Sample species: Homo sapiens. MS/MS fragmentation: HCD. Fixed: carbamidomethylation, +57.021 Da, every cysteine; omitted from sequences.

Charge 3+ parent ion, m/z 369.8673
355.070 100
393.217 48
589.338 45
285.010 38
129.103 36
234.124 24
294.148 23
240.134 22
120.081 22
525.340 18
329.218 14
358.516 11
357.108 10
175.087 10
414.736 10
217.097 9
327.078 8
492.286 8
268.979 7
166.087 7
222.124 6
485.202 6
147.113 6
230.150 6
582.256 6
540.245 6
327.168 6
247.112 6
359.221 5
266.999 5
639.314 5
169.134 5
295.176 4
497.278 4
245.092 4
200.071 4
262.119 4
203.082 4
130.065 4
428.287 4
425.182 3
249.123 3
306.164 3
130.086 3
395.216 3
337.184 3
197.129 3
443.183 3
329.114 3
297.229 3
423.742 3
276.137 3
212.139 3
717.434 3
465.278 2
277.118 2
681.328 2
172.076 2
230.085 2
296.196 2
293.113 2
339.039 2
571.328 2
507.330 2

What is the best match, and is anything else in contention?
NFEKPVVM[+15.9949]K
How sure: 0.99

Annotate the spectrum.
120.081 imm F, 129.103 y1-H2O, 130.086 y1-NH3, 147.113 y1, 230.150 y2-CH4SO, 234.124 a2, 245.092 b2-NH3, 262.119 b2, 276.137 y2-H2O, 294.148 y2, 295.176 y5++, 296.196 int PVV, 329.218 y3-CH4SO, 359.221 y6++, 393.217 y3, 414.736 y7-H2O++, 423.742 y7++, 428.287 y4-CH4SO, 465.278 y8-CH4SO++, 492.286 y4, 497.278 y8++, 525.340 y5-CH4SO, 589.338 y5, 717.434 y6

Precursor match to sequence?
With a calculated m/z of 369.8671, the error comes to +0.6 ppm.

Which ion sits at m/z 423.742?
m/z 423.742 is assigned as y7++, that is, the last 7 residues (EKPVVMK), charge 2+.

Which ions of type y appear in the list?
y1, y2, y3, y4, y5, y6, y7 and y8.